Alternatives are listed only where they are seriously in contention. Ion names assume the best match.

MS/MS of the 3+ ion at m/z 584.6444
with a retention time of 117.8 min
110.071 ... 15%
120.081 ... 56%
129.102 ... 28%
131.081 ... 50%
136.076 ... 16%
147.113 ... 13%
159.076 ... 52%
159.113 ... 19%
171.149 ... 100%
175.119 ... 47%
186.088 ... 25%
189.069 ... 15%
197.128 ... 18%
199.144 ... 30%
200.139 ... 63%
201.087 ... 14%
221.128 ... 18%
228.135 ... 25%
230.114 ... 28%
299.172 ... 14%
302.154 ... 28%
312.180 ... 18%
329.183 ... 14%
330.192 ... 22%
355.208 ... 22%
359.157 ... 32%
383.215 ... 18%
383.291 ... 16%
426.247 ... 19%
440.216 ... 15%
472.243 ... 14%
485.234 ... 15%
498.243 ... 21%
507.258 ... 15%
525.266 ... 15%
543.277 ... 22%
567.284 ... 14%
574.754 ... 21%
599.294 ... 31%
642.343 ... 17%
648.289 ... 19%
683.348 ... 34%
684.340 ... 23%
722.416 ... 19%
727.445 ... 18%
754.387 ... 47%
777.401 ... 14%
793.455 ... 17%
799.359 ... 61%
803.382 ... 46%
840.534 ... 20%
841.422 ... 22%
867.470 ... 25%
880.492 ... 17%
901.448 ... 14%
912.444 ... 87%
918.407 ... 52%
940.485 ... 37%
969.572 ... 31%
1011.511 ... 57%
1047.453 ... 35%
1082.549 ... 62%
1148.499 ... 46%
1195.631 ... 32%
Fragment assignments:
147.113 y(1)
355.208 y(3)
426.247 y(4)
799.359 y(7)
912.444 y(8)
1011.511 y(9)
1082.549 y(10)
1195.631 y(11)
777.401 y(15)²⁺
199.144 b(2)
129.102 y(1)-H2O
200.139 y(2)-H2O
171.149 a(2)
329.183 internal-VTGA
359.157 internal-TGAE
110.071 Imm-H
ID: VVTGAELAVLDEEAHAK
Match probability: 0.99
Modified residues: none; Bonds covered: 9 of 16; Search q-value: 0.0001; Source protein: Probable cation-transporting ATPase I (ctpI, P9WPS5); Location: 1289-1305; Measured neutral mass: 1750.911 Da
Probably mixed in: SAANLFTEDGFTDAHR (3+), giving b(2) 159.076, y(1) 175.119, b(3) 230.114, y(2) 312.180, y(3) 383.215, y(4) 498.243, y(5) 599.294, y(7) 803.382, y(8) 918.407, y(9) 1047.453, y(10) 1148.499

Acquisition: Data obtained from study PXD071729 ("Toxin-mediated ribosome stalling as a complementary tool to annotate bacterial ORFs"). The origin of the sample is Mycobacterium tuberculosis H37Rv. Peptides were generated by digestion with trypsin. Mass spectrometer used: Orbitrap Eclipse.